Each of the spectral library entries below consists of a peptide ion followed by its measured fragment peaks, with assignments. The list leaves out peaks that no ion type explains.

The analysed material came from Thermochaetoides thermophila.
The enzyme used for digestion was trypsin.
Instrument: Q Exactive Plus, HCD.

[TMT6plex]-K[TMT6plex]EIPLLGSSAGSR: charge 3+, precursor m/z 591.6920
-----
m/z 158.092: 5 [y_1-NH3]
m/z 175.119: 22 [y_1]
m/z 183.149: 7 [int IP-CO]
m/z 211.144: 8 [int IP]
m/z 230.170: 22 [whole tag]
m/z 294.217: 6 [b_1++]
m/z 358.738: 100 [b_2++]
m/z 415.280: 78 [b_3++]
m/z 463.807: 18 [b_4++]
m/z 472.760: 7 [y_10++]
m/z 477.241: 4 [y_5]
m/z 520.349: 43 [b_5++]
m/z 564.274: 7 [y_6]
m/z 576.890: 19 [b_6++]
m/z 585.692: 12 [parent-H2O+++]
m/z 605.401: 11 [b_7++]
m/z 621.293: 46 [y_7]
m/z 648.918: 7 [b_8++]
m/z 683.429: 8 [b_9-H2O++]
m/z 692.434: 5 [b_9++]
m/z 716.472: 14 [b_2]
m/z 734.379: 36 [y_8]
m/z 801.560: 6 [a_3]
m/z 829.554: 14 [b_3]
m/z 847.463: 15 [y_9]
m/z 944.515: 97 [y_10]
m/z 1057.599: 8 [y_11]
m/z 1186.641: 5 [y_12]
-----
Confidence: 99%